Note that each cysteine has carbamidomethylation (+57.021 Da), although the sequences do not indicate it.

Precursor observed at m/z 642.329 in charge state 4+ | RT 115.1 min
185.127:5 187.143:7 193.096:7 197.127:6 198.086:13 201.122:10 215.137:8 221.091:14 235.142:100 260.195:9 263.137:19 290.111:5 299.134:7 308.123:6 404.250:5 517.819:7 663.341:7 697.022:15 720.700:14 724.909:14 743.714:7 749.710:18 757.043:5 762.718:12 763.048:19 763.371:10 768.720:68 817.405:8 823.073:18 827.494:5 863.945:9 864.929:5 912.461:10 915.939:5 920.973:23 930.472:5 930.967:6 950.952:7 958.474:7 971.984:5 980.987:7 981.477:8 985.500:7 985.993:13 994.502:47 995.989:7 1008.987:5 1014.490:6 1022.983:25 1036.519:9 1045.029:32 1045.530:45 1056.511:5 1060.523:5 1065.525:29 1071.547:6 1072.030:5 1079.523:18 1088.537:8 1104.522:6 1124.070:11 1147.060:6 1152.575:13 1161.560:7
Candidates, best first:
1. VYGSATFNYN(deam)REEITRLFSGLK (confidence 80%)
2. VYGSATFN(deam)YNREEITRLFSGLK (confidence 15%)
The fragments leave the site open.
Neutral mass: 2565.287 Da
Fragment ions for the first candidate: int IT-CO = 187.143, int YG-CO = 193.096, int IT-H2O = 197.127, int IT = 215.137, int YG = 221.091, a2 = 235.142, y2 = 260.195, b2 = 263.137, int YGS-H2O = 290.111, int YGS = 308.123, y4 = 404.250, y9^2+ = 517.819, y16^3+ = 663.341, y17^3+ = 697.022, y18^3+ = 720.700, y12^2+ = 724.909, y19^3+ = 749.710, y20^3+ = 768.720, y21^3+ = 823.073, y14^2+ = 863.945, y15-NH3^2+ = 912.461, y15^2+ = 920.973, y16-H2O^2+ = 985.500, y16-NH3^2+ = 985.993, y16^2+ = 994.502, y17-NH3^2+ = 1036.519, y17^2+ = 1045.029, y17^2+ isotope = 1045.530, y18-H2O^2+ = 1071.547, y18-NH3^2+ = 1072.030, y19^2+ = 1124.070, y20^2+ = 1152.575

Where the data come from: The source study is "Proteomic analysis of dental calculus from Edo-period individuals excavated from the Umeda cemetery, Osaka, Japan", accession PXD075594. Recorded for this sample: organism: Homo sapiens; material: dental calculus (archaeological). Cleaved with trypsin. The spectra come from Q Exactive Plus, and fragmentation was by HCD.